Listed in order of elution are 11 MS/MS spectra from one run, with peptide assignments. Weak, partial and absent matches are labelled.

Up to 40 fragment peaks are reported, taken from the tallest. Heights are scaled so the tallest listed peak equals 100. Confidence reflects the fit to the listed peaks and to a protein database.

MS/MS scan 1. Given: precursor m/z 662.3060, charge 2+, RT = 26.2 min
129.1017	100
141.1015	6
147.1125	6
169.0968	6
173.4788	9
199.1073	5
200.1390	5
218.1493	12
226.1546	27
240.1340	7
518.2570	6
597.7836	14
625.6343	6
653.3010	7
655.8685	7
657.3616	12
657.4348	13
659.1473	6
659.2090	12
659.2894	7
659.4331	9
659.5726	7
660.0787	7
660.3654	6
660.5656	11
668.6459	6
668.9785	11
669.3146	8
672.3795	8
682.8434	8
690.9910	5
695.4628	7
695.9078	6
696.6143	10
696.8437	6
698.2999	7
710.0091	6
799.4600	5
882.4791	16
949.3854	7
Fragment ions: no ion series assigned
Interpretation: unidentified

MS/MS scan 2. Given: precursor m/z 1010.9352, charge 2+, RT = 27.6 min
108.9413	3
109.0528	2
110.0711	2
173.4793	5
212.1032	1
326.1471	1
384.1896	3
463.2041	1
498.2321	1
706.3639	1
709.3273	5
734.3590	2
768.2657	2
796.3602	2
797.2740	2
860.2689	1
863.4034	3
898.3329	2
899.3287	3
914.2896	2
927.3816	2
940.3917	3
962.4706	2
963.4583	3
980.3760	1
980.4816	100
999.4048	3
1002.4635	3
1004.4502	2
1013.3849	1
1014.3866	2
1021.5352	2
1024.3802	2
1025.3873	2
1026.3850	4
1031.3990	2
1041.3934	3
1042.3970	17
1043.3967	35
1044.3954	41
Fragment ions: no ion series assigned
Interpretation: unassigned

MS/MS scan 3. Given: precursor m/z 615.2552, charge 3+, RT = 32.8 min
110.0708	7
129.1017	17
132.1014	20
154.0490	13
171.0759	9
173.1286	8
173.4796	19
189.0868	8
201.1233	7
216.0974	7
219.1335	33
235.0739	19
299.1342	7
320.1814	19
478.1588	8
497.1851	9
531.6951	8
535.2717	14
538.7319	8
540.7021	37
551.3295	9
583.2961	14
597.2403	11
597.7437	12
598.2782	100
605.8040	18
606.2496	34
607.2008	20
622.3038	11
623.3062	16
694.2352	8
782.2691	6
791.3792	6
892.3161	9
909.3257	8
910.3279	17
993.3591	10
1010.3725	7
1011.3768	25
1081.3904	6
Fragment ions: no ion series assigned
Interpretation: no peptide assigned

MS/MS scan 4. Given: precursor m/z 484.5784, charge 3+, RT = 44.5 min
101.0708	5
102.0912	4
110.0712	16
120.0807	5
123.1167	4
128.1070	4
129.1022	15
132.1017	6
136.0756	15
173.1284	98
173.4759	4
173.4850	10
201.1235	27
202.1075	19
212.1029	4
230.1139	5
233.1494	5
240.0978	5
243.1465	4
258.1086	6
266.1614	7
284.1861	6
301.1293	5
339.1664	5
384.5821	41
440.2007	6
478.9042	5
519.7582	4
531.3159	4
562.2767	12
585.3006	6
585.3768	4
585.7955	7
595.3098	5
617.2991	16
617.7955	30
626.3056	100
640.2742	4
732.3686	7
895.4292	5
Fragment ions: 132.1017 = y1, 233.1494 = y2, 595.3098 = y5, 732.3686 = y6, 895.4292 = y7, 562.2767 = y9 2+, 626.3056 = y10 2+, 201.1235 = b2, 531.3159 = y5-CH4SO, 617.2991 = y10-H2O 2+, 617.7955 = y10-NH3 2+, 173.1284 = a2, 478.9042 = precursor-NH3 3+, 230.1139 = internal-QE-CO, 240.0978 = internal-QE-H2O, 258.1086 = internal-QE, 266.1614 = internal-HK, 301.1293 = internal-YH, 101.0708 = imm(Q), 110.0712 = imm(H), 136.0756 = imm(Y)
Interpretation: SLQEVYHKSM[Oxidation]TL
Assignment confidence: 98%
Calculated mass: 1450.7126 Da
From protein: Proteasome subunit alpha type-5 (PSMA5, P28066)

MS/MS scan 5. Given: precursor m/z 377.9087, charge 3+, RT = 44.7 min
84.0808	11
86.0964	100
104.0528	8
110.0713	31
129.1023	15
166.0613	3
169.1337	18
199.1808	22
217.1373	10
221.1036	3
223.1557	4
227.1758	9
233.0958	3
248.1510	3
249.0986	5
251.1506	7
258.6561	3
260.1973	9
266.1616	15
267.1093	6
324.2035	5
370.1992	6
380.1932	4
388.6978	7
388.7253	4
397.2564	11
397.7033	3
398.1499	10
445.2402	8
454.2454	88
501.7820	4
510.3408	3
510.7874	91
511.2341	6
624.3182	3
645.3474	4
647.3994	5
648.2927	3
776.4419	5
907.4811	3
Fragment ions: no ion series assigned
Interpretation: unidentified
Some peaks fit a peptide that may have been co-isolated: ILMEHIHKL [z=3] - 227.1758 = b2, 260.1973 = y2, 397.2564 = y3, 510.3408 = y4, 624.3182 = b5, 647.3994 = y5, 776.4419 = y6, 907.4811 = y7

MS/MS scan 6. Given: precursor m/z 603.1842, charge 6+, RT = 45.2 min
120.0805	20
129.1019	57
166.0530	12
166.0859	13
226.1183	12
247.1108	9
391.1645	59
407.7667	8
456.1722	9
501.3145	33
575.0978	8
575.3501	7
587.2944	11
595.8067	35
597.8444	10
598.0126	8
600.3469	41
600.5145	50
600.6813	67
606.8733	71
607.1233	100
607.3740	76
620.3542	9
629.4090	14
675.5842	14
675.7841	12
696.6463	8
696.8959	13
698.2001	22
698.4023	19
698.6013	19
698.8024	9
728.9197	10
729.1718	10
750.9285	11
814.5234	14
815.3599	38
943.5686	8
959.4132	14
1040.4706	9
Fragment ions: no ion series assigned
Interpretation: no confident match

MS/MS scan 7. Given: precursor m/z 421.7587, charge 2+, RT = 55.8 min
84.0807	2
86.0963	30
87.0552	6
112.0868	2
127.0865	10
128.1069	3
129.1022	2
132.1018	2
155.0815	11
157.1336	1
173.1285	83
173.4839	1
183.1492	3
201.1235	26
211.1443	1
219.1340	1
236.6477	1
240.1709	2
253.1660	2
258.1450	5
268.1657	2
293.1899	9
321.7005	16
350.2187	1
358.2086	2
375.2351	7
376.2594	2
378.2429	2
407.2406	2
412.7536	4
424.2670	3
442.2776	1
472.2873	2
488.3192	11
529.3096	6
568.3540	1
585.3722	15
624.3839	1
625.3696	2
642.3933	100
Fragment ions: 132.1018 = y1, 219.1340 = y2, 375.2351 = y3, 488.3192 = y4, 585.3722 = y5, 293.1899 = y5 2+, 642.3933 = y6, 321.7005 = y6 2+, 378.2429 = y7 2+, 201.1235 = b2, 258.1450 = b3, 624.3839 = b6, 358.2086 = y3-NH3, 625.3696 = y6-NH3, 173.1285 = a2, 412.7536 = precursor-H2O 2+, 127.0865 = internal-GP-CO, 155.0815 = internal-GP, 183.1492 = internal-PI-CO, 211.1443 = internal-PI, 268.1657 = internal-LGP, 424.2670 = internal-GPIR, 86.0963 = imm(L/I), 112.0868 = imm(R-NH3)
Interpretation: SLGPIRSL
Assignment confidence: 98%
Calculated mass: 841.5022 Da
From protein: Fidgetin-like protein 1 (FIGNL1, Q6PIW4)

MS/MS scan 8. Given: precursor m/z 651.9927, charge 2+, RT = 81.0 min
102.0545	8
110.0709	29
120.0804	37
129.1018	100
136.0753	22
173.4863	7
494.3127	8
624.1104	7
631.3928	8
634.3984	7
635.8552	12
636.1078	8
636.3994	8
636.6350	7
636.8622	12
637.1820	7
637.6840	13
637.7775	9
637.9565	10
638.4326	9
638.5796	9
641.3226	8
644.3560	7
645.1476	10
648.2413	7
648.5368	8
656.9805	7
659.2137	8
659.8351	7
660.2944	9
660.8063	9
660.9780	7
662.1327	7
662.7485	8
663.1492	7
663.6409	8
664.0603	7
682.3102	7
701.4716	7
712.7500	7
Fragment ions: no ion series assigned
Interpretation: no reliable match

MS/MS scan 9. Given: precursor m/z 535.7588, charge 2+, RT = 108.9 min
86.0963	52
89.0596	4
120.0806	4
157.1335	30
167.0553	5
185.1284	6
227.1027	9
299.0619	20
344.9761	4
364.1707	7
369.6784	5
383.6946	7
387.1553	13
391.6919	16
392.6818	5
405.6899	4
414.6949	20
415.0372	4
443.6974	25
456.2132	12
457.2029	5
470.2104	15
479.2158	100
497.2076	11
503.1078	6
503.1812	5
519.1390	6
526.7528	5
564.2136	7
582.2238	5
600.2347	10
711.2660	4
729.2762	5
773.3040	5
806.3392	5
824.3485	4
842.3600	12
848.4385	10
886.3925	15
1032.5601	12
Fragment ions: no ion series assigned
Interpretation: no peptide assigned

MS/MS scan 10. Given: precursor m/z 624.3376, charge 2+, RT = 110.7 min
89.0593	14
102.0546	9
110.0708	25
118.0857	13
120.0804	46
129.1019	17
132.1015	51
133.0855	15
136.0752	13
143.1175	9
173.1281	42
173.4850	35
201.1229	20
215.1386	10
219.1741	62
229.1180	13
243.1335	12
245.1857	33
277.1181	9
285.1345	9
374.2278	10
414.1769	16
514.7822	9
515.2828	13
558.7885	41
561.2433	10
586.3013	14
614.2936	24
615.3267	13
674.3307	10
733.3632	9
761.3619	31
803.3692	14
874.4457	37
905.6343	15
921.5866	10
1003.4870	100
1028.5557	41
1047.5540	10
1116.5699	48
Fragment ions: 132.1015 = y1, 245.1857 = y2, 374.2278 = y3, 1047.5540 = y8, 201.1229 = b2, 614.2936 = b5, 761.3619 = b6, 874.4457 = b7, 1003.4870 = b8, 1116.5699 = b9, 558.7885 = b9 2+, 173.1281 = a2, 586.3013 = a5, 733.3632 = a6, 615.3267 = precursor-H2O 2+, 215.1386 = internal-IE-CO, 243.1335 = internal-IE, 277.1181 = internal-FE, 285.1345 = internal-HF, 414.1769 = internal-FEH, 561.2433 = internal-FEHF, 102.0546 = imm(E), 110.0708 = imm(H), 120.0804 = imm(F)
Interpretation: SLFEHFIELL
Assignment confidence: 95%
Calculated mass: 1246.6598 Da
From protein: WD repeat and FYVE domain-containing protein 3 (WDFY3, Q8IZQ1)

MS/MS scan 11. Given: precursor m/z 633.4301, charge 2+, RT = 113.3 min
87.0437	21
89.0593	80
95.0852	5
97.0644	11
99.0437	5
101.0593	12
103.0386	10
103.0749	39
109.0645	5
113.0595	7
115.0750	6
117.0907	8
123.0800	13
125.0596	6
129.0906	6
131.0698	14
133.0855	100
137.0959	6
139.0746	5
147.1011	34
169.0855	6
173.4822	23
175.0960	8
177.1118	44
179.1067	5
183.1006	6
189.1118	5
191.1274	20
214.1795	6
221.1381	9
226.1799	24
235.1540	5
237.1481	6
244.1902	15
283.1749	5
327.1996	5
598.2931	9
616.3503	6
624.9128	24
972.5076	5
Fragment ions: no ion series assigned
Interpretation: no reliable match

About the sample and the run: Sample: Homo sapiens. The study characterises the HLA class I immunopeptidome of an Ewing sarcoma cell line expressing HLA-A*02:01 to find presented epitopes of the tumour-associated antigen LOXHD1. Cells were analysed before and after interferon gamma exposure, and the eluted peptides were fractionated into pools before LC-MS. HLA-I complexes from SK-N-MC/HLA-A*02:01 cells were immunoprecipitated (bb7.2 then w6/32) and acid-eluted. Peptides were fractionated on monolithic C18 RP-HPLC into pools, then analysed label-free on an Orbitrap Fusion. Experimental condition: run type: fraction series; strain: SK-N-MC expressing HLA-A*02:01; material: cells; health: Ewing sarcoma; treatment: interferon gamma; dose: 100 IU/mL; time: 24 h; extract: HLA class I peptides (bb7.2 immunoprecipitation); fraction: 10. No protease digestion was performed before the peptides were measured. Fragmentation by HCD; spectra measured on Orbitrap Fusion.